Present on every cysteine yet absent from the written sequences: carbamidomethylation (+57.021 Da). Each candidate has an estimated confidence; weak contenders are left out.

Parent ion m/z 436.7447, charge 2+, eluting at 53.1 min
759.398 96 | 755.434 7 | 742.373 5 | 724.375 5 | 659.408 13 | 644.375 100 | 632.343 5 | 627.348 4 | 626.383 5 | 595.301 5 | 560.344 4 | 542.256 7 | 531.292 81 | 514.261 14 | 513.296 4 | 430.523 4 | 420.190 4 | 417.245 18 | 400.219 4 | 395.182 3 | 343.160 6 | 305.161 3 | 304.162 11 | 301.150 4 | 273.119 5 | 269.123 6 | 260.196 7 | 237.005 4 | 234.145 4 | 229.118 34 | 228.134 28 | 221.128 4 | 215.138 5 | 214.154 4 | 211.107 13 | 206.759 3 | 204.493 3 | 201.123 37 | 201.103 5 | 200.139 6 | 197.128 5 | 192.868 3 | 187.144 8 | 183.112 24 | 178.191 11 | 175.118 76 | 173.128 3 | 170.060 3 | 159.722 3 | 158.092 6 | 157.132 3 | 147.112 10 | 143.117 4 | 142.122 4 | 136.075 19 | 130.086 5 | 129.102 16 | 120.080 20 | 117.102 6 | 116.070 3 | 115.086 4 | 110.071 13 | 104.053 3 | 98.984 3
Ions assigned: 644.375 (y5); 759.398 (y6); 531.292 (y4); 175.118 (y1); 201.123 (a2); 229.118 (b2); 228.134 (internal-IN); 417.245 (y3); 514.261 (y4-NH3); 211.107 (b2-H2O); 304.162 (y2); 158.092 (y1-NH3); 343.160 (internal-DIN); 200.139 (internal-IN-CO); 742.373 (y6-NH3); 400.219 (y3-NH3); 627.348 (y5-NH3)
Top candidate: LDINLER
Confidence in the match: almost certain
Calculated monoisotopic mass: 871.4763 Da; Explained intensity: 64%; Bonds covered: 6 of 6; Source protein: Coiled-coil domain-containing protein 90B, mitochondrial (CCDC90B, Q9GZT6); Position in protein: 168-174; Order not fixed by the main ion series: none

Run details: The sample was prepared from Homo sapiens. Conditions of this sample: material: retinal pigment epithelium, organelle-enriched fraction; clinical group: no AMD (Minnesota Grading System stage 1). Proteins were subjected to digestion with trypsin. The mass spectrometer used for acquisition was Orbitrap Fusion Lumos.